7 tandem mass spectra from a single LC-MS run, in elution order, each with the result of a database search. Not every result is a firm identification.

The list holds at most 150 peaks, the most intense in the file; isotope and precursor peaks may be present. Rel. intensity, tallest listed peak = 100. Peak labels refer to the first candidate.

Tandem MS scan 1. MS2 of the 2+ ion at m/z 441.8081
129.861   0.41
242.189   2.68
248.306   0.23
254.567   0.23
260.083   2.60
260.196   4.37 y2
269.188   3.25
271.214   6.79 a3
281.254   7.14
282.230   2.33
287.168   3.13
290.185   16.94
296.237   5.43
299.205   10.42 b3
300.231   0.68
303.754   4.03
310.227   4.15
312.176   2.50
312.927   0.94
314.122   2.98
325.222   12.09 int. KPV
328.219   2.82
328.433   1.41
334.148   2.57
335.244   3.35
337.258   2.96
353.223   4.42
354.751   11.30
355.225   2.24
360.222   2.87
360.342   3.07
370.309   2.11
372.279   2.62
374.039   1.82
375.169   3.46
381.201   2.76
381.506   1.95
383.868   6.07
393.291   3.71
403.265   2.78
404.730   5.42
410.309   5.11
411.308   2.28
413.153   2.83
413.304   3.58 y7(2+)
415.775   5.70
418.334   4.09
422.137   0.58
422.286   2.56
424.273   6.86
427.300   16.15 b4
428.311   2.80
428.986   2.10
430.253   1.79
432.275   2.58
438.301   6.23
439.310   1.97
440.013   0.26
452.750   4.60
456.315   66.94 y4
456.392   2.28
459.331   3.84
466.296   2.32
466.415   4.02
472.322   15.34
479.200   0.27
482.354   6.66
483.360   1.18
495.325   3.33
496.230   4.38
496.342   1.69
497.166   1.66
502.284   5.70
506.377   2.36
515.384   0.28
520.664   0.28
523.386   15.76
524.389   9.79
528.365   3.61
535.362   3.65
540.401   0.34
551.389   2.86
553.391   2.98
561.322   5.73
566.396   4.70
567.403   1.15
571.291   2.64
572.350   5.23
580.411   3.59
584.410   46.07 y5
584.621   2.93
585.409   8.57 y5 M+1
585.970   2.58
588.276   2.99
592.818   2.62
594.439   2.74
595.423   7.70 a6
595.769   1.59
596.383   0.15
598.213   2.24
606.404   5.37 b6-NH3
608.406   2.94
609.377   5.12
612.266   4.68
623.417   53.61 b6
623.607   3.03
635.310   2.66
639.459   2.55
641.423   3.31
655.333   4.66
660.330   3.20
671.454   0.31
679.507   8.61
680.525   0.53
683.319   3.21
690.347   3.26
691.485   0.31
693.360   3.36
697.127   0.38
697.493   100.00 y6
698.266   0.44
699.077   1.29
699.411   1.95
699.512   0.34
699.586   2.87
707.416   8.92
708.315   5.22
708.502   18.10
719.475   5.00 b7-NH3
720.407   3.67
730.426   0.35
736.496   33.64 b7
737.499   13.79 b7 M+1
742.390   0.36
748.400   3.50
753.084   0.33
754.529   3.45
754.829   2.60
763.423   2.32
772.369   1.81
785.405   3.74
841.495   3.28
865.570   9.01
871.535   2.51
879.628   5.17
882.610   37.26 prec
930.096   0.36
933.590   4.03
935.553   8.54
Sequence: GKLKPVIK - strong, 90%

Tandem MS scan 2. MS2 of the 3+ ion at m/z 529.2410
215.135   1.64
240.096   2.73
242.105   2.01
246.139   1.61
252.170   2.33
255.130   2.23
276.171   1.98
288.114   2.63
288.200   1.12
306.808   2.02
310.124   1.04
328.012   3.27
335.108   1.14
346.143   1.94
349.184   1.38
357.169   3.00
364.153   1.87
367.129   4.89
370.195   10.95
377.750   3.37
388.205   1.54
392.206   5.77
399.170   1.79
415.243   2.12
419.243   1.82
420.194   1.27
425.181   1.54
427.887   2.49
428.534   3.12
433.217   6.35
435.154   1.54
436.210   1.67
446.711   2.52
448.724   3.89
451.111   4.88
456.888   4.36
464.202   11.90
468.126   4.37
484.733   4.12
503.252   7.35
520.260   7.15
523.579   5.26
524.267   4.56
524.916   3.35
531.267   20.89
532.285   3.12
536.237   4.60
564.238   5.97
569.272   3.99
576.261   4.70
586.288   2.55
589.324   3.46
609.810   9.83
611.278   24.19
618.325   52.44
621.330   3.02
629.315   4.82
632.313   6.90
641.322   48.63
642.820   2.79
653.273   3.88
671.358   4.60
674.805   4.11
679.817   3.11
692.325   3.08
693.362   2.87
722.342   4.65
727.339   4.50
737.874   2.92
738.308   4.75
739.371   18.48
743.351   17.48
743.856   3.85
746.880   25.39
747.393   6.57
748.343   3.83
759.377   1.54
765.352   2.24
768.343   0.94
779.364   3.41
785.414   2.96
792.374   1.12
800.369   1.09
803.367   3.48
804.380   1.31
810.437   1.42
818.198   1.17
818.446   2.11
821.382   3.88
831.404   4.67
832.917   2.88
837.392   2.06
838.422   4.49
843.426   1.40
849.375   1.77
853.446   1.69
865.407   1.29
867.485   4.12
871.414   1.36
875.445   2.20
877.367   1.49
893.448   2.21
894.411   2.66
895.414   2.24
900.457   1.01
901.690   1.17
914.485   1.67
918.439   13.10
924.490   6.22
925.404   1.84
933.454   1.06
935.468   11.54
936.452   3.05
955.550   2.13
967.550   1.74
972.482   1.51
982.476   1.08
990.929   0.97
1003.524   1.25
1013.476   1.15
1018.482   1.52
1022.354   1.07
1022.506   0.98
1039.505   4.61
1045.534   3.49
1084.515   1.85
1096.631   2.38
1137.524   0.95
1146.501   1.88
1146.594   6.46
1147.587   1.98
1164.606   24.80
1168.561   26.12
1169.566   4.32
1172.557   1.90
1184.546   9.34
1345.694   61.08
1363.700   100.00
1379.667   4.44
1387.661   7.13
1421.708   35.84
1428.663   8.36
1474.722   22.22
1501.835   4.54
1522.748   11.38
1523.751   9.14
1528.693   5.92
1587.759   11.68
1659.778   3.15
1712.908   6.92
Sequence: no confident match

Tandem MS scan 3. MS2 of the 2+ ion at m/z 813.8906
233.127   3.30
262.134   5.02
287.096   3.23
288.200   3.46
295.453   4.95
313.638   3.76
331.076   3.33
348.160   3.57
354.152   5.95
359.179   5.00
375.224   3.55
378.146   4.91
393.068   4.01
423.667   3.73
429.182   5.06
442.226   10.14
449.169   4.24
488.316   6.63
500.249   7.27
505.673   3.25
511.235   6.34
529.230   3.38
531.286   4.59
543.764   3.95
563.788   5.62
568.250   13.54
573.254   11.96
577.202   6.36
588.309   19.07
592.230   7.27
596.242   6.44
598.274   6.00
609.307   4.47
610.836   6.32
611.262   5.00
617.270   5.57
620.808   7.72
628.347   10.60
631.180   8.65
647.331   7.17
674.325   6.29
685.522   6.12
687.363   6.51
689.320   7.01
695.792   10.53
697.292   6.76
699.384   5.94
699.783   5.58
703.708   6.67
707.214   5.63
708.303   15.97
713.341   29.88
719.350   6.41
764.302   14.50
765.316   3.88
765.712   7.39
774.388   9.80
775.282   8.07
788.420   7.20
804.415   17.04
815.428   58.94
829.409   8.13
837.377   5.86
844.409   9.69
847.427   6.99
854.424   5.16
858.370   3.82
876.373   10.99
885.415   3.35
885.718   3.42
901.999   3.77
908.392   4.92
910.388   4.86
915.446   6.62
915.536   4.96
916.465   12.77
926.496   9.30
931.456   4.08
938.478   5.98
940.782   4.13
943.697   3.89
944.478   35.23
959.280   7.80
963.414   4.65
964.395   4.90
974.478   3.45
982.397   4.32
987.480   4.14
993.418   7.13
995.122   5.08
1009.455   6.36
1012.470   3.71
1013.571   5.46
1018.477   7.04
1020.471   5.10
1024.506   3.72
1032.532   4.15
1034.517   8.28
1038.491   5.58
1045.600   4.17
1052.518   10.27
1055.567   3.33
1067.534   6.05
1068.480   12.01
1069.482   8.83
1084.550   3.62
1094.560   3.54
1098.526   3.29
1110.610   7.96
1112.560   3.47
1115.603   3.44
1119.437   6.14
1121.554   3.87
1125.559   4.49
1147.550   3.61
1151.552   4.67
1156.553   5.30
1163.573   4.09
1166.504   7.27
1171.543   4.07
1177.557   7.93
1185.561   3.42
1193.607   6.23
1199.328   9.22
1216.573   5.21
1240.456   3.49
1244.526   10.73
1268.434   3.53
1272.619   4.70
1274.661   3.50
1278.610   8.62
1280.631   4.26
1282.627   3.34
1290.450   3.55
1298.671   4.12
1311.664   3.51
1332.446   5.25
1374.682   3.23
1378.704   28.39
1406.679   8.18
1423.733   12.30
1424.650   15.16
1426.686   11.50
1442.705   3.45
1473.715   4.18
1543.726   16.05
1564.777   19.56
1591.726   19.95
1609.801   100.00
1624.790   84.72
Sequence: unidentified

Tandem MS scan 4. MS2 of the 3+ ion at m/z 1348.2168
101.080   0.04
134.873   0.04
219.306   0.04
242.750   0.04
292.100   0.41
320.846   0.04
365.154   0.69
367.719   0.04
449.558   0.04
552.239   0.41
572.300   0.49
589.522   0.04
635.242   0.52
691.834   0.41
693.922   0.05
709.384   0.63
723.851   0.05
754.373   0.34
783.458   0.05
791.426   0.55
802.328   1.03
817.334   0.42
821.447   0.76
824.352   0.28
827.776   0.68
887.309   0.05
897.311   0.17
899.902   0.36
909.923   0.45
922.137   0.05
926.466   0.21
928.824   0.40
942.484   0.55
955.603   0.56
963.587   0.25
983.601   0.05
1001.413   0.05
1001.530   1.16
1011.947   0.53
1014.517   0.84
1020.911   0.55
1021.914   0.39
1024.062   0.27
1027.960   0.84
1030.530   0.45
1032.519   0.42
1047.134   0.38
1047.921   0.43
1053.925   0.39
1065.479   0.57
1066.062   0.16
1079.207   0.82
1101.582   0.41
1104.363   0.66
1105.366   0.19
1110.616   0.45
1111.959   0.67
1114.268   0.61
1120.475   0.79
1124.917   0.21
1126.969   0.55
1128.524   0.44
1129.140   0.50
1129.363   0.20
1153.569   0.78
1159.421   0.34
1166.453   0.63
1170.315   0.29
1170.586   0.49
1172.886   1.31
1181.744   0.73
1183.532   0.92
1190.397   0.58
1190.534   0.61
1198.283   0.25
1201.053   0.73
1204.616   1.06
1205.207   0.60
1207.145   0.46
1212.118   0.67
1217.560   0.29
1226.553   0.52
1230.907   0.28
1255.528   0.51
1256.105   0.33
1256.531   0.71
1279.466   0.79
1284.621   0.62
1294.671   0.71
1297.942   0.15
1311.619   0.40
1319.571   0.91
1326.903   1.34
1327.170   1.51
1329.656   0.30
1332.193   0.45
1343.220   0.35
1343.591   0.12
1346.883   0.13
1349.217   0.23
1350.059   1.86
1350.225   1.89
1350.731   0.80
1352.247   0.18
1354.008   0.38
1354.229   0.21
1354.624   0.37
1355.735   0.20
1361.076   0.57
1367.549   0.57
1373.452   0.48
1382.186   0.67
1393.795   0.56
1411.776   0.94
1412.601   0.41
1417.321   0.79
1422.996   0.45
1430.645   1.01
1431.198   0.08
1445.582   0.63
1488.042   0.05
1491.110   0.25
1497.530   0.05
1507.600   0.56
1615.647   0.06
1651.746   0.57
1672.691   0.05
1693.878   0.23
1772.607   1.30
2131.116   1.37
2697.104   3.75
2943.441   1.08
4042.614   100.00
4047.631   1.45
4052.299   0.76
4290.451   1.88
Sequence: unknown

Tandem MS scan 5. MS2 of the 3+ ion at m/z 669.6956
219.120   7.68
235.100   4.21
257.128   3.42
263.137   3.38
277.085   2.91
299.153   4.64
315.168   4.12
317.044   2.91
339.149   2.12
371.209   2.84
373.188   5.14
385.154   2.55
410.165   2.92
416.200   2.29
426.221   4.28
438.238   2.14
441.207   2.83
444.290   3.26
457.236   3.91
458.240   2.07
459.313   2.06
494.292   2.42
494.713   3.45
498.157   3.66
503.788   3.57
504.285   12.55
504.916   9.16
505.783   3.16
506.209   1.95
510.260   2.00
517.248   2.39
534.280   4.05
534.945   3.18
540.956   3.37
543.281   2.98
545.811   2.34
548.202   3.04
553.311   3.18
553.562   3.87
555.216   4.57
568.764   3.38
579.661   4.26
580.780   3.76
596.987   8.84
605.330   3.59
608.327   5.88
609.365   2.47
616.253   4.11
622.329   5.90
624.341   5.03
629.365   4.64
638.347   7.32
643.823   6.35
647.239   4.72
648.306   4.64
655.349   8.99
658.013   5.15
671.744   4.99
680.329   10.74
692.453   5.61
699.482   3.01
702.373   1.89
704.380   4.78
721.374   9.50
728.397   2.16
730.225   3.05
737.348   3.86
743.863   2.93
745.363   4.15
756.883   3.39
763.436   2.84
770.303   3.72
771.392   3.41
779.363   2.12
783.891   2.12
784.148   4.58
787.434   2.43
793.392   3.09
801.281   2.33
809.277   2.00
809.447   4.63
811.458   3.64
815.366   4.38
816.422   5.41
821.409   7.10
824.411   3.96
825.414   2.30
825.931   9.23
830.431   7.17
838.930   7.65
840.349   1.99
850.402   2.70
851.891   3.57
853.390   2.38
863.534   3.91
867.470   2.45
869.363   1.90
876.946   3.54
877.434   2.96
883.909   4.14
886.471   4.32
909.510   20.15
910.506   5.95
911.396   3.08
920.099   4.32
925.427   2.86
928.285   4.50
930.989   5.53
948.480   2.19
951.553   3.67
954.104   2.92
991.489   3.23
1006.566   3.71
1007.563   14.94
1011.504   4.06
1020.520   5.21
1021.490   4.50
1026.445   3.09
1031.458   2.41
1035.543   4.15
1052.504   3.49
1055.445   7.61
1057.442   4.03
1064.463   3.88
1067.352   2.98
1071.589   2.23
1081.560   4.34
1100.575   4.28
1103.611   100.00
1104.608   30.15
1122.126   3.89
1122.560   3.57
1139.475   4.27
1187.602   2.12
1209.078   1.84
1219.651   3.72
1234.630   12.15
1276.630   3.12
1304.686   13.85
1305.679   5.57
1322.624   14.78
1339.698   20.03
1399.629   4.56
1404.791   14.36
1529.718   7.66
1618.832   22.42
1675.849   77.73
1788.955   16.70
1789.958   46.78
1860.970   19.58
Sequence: unassigned

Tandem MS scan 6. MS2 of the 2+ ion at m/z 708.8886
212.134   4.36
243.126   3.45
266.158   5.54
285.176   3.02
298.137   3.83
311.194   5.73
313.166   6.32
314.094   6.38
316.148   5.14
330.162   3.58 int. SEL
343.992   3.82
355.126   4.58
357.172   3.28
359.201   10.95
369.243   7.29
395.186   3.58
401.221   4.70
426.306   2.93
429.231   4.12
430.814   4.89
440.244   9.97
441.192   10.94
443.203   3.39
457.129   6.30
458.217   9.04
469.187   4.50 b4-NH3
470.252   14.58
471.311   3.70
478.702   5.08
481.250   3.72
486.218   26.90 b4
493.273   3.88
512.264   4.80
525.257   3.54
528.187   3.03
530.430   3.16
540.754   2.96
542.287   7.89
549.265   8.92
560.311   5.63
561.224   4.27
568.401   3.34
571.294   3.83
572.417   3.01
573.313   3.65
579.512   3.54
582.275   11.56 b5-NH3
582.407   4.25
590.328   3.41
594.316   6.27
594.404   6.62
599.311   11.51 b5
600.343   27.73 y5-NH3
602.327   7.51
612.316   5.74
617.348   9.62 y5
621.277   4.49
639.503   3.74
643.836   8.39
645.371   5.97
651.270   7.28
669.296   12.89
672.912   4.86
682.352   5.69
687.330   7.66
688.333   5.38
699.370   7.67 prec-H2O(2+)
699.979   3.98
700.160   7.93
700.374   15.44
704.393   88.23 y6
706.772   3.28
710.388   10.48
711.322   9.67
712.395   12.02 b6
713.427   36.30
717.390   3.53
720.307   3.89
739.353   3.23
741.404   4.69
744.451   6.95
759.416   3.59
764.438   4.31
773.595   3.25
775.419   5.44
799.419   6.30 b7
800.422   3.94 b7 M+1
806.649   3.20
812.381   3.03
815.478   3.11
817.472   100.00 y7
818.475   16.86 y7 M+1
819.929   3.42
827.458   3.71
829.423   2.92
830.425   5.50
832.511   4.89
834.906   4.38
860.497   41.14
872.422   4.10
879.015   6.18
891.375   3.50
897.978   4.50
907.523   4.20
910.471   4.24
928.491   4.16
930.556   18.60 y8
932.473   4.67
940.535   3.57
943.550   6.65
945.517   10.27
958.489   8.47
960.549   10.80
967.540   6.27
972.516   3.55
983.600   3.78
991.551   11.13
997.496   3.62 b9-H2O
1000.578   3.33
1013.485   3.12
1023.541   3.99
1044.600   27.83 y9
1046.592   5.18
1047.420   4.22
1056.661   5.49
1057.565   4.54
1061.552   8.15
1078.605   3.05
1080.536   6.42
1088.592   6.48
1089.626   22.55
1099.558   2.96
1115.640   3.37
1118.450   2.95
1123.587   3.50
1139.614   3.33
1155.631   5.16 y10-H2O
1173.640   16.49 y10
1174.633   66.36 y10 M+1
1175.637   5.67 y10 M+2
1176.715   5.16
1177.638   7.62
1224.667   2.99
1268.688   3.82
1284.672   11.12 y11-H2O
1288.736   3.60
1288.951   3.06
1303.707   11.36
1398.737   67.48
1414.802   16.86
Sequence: IEENILSSELLR selected as M+1 - strong, 90%

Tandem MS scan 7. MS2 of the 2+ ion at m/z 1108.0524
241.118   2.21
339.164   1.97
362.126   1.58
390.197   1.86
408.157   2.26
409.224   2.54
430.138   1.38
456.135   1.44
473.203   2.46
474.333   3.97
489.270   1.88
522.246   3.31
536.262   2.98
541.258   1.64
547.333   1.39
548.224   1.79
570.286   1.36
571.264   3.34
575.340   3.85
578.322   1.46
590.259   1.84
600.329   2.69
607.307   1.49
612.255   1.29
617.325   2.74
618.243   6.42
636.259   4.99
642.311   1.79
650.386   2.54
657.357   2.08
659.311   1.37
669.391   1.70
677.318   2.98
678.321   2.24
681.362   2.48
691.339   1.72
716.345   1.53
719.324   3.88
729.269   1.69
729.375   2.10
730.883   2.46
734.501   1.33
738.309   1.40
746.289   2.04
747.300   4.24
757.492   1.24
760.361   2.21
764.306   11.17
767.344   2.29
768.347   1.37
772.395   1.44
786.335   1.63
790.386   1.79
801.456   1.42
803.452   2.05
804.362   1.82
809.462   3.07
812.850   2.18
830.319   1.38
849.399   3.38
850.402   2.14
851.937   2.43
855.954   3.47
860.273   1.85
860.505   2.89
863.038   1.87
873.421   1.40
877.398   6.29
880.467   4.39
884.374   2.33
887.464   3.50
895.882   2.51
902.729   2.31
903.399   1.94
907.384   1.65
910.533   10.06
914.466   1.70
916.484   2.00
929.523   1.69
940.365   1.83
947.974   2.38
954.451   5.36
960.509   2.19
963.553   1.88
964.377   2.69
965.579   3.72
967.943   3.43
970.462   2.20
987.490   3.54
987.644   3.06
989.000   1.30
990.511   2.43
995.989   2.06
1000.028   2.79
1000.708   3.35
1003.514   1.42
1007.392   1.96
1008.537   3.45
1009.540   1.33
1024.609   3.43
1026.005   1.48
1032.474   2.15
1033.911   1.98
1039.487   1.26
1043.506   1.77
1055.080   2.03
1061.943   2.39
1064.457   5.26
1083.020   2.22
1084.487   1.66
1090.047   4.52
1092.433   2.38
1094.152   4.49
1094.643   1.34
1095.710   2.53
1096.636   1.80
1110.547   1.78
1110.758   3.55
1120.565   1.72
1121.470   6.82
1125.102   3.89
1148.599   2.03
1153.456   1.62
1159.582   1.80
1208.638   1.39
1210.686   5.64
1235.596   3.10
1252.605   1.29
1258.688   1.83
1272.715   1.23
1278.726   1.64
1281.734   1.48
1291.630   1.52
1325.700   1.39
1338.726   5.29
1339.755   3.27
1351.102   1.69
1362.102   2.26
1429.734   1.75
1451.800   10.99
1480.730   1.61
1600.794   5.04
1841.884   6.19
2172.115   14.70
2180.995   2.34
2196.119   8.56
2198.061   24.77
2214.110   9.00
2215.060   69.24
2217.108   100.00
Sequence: unassigned

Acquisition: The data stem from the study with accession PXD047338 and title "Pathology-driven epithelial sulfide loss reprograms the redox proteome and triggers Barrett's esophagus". Species: Homo sapiens. Enzymatic digestion was performed using trypsin. MS/MS acquired on timsTOF Pro 2.